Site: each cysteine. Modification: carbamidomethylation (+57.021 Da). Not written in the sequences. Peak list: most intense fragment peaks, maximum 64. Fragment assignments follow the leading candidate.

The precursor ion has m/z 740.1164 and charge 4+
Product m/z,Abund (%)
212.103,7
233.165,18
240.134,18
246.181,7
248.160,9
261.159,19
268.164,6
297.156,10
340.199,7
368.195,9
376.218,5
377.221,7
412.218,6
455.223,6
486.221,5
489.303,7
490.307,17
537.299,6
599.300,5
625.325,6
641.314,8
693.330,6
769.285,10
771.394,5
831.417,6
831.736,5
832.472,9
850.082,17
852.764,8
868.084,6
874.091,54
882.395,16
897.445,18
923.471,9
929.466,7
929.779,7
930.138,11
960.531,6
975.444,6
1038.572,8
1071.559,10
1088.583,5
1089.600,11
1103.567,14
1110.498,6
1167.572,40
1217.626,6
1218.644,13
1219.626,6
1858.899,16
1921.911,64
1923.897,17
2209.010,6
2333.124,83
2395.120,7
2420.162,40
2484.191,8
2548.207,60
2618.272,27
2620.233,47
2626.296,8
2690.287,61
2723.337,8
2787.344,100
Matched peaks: y2 +VK 246.181, y5 +GSF 537.299, y9 923.471, y11 +PM(+15.99) 1167.572, y17 1921.911, y17+++ 641.314, y21 2333.124, y22 +S 2420.162, y24 +GA 2548.207, y24+++ 850.082, y26 +AA 2690.287, y26+++ 897.445, y27 +P 2787.344, y27+++ 929.779, b3 +VAP 268.164, b8 625.325, y3-NH3 376.218, y11-CH4SO 1103.567, y26-CH4SO 2626.296, y27-CH4SO 2723.337, b22-NH3++ 1110.498, internal-APA 240.134, internal-PAAG 297.156, internal-PAAGA 368.195, internal-PS(+27.99)AK 412.218, internal-PAAGAS 455.223
Putative IDs:
* VAPAAGASPS(+27.99)AKPQYTQHPM(+15.99)SDAIGSFVK: outside chance
* VAPAAGASPSAK(+27.99)PQYTQHPM(+15.99)SDAIGSFVK: outside chance
Neutral mass: 2956.436 Da

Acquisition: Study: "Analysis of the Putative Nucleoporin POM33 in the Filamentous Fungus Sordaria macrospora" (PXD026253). Taxon: Sordaria macrospora. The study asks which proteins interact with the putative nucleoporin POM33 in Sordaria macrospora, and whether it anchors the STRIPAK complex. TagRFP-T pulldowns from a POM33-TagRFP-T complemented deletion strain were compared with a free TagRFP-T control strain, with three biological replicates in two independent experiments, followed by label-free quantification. The protein sample was treated with trypsin for digestion. What were the spectra measured on? Q Exactive HF. The peak lists were processed by MaxQuant, which moves fragments of known charge to their 1+ m/z.